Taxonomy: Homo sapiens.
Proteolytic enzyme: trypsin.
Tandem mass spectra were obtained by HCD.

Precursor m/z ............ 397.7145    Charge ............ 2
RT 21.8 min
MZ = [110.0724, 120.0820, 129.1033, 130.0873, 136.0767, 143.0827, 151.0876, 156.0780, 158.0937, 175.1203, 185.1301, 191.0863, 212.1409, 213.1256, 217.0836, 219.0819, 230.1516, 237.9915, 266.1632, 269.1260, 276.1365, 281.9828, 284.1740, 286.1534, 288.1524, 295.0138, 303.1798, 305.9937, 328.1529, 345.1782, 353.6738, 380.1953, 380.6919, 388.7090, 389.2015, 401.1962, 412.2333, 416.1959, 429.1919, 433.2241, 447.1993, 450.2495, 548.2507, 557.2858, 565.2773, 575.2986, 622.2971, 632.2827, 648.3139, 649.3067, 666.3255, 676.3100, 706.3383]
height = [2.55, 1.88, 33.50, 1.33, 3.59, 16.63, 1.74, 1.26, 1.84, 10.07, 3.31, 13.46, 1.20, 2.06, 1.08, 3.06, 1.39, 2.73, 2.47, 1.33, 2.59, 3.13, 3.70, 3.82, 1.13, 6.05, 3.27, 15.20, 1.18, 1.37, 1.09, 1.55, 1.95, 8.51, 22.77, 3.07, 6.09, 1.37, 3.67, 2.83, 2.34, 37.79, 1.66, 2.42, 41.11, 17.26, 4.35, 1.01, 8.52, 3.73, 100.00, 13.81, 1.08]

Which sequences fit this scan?
KTDFQR - near certain

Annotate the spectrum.
- 175.12: y(1)
- 303.18: y(2)
- 450.25: y(3)
- 565.28: y(4)
- 666.33: y(5)
- 230.15: b(2)
- 345.18: b(3)
- 158.09: y(1)-NH3
- 286.15: y(2)-NH3
- 433.22: y(3)-NH3
- 548.25: y(4)-NH3
- 648.31: y(5)-H2O
- 212.14: b(2)-H2O
- 213.13: b(2)-NH3
- 328.15: b(3)-NH3
- 388.71: p-H2O++
- 389.20: p-NH3++
- 217.08: int TD
- 276.14: int FQ
- 120.08: F immonium